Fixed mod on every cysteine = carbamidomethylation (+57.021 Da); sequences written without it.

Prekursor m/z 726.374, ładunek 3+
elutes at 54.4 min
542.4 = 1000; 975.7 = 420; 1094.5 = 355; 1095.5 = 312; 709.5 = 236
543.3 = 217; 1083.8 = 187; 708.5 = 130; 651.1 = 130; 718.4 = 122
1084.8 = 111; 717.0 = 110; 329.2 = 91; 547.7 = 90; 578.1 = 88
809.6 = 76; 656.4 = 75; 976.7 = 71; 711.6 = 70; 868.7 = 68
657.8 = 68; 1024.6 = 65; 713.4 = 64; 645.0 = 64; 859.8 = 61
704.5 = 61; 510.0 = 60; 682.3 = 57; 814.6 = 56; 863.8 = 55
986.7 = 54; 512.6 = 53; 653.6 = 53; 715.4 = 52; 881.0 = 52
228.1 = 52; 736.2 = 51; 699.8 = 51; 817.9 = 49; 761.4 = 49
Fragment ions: 329.2 is y3 +PGR | 543.3 is y5 +TL | 656.4 is y6 +L | 814.6 is y8 +SA | 542.4 is y11(2+) +PDG | 578.1 is y12(2+) +A | 975.7 is y18(2+) | 228.1 is b2 +LN | 1094.5 is b9 | 547.7 is b9(2+) | 682.3 is b12(2+) +PDG | 761.4 is b14(2+) +SA | 817.9 is b15(2+) +L | 709.5 is y7-18 | 717.0 is b13-18(2+) | 1095.5 is b9+i
Hits:
#1 LNPDRYYTAPDGSALTLPGR (confident)
Modifications: none; Molecular formula: C96H149N27O31; Calculated mass: 2176.0913 Da; Intensity explained: 64%; Backbone bonds with an ion: 7 of 19; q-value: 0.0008; Observed mass: 2176.100 Da

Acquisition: The proteins had been digested by trypsin. These spectra were measured on LTQ Orbitrap Elite. Fragments were measured at unit resolution, so match them within 0.5 m/z.